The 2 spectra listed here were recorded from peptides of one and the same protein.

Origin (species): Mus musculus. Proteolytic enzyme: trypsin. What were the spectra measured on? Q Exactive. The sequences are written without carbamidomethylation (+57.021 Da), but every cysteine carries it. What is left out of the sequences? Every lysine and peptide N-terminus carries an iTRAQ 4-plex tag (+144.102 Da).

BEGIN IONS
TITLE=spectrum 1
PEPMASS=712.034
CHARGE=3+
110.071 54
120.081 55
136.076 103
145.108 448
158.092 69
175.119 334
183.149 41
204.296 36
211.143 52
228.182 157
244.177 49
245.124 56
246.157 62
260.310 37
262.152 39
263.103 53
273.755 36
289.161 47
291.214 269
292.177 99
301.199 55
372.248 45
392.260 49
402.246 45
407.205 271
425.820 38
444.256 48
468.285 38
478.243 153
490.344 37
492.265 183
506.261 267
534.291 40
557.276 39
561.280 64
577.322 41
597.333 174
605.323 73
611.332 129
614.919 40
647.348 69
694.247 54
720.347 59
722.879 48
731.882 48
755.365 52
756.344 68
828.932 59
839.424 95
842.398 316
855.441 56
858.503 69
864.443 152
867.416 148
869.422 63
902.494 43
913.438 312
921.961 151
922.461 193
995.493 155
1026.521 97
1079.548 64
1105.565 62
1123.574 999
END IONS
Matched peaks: 175.119 is y1 +R, 262.152 is y2 +S, 755.365 is y6, 842.398 is y7 +S, 913.438 is y8 +A, 1026.521 is y9 +L, 1123.574 is y10 +P, 828.932 is y13²⁺ +TCK, 864.443 is y14²⁺ +A, 921.961 is y15²⁺ +D, 292.177 is b1 +F, 407.205 is b2 +D, 478.243 is b3 +A, 506.261 is b6²⁺ +TCK, 611.332 is b8²⁺ +PL, 855.441 is b13²⁺, 158.092 is y1-NH3, 245.124 is y2-NH3, 1105.565 is y10-H2O, 561.280 is b4-H2O, 731.882 is b11-H2O²⁺, 183.149 is int(PL-CO), 211.143 is int(PL), 605.323 is int(ATCK), 120.081 is imm(F), 136.076 is imm(Y), 145.108 is intact tag, 922.461 is y15²⁺ iso1
Top candidate: FDATCKPLASTTQYSR (confident, 99%)

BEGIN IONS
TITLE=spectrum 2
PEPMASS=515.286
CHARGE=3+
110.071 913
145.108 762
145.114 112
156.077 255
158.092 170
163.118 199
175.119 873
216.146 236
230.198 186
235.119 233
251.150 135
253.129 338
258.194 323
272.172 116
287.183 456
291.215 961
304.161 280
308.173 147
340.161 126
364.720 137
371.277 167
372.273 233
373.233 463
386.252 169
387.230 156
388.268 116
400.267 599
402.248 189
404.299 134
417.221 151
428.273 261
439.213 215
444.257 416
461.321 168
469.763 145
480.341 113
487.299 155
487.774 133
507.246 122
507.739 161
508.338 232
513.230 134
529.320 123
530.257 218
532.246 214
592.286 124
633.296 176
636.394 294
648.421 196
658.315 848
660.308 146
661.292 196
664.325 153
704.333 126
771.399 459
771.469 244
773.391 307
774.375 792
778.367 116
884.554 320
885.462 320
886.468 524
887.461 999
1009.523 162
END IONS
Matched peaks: 175.119 is y1 +R, 304.161 is y2 +E, 530.257 is y4 +PE, 658.315 is y6 +GA, 771.399 is y7 +L, 258.194 is b1 +I, 371.277 is b2 +L, 508.338 is b3 +H, 636.394 is b4 +Q, 387.230 is b5²⁺ +H, 158.092 is y1-NH3, 513.230 is y4-NH3, 230.198 is a1, 480.341 is a3, 308.173 is int(HLG), 110.071 is imm(H), 145.108 is intact tag
Top candidate: ILHQHLGAPEER (confident, 99%)

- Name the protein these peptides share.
  Myoferlin (Myof, Q69ZN7).